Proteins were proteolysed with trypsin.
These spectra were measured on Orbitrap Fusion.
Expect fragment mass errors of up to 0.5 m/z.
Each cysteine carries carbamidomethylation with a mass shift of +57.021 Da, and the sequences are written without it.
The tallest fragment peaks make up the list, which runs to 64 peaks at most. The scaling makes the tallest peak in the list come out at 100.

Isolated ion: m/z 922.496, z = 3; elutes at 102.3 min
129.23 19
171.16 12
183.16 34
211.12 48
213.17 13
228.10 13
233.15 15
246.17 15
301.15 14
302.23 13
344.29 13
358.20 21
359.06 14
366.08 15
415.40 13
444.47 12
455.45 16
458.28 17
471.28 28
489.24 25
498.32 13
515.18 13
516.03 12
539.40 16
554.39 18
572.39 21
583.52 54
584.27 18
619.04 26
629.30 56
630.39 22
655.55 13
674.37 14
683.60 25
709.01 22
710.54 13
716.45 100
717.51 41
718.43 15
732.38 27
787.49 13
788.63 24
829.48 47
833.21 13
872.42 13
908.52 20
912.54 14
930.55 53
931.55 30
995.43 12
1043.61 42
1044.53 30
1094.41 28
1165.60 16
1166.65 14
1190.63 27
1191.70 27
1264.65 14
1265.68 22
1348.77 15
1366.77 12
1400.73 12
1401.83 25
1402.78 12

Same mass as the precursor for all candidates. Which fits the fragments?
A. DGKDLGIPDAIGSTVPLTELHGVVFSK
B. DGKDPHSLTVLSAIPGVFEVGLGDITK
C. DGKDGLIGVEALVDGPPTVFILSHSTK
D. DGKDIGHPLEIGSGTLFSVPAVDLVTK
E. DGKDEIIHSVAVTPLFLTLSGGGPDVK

DGKDEIIHSVAVTPLFLTLSGGGPDVK, choice E.

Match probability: 0.99
Fragment annotation: 246.17 y2+, 301.15 b3+, 415.40 y9++, 458.28 y4+, 498.32 y5-NH3+ or b9++, 515.18 y5+, 554.39 y6-H2O+, 572.39 y6+, 583.52 b11++, 629.30 y7+, 630.39 y7+ isotope, 674.37 b13-H2O++, 683.60 b13++, 716.45 y8+, 717.51 y8+ isotope, 732.38 b14++ or b21+++, 788.63 b15++, 829.48 y9+, 908.52 b8+, 912.54 y10-H2O+, 930.55 y10+, 931.55 y10+ isotope, 995.43 b9+, 1043.61 y11+, 1044.53 y11+ isotope, 1165.60 b11+, 1166.65 b11+ isotope, 1190.63 y12+, 1264.65 b12+, 1400.73 y14+